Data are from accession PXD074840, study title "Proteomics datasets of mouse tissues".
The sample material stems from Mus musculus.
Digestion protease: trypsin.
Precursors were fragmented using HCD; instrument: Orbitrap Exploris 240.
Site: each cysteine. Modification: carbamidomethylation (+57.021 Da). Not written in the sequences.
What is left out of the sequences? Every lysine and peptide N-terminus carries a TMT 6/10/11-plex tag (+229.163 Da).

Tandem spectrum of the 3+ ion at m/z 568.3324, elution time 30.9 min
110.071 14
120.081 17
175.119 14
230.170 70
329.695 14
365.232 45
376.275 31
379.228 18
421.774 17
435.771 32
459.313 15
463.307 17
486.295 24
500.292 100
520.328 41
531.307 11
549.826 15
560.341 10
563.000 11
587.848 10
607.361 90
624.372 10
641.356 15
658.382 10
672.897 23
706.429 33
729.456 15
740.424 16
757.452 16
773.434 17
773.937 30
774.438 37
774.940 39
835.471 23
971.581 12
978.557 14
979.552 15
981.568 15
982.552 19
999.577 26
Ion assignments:
mz,ion
175.119,y1 +R
672.897,y9^2
230.170,cleaved tag
Candidate: ETDKQILQNR (confidence 0.60)
Measured neutral mass: 1701.975 Da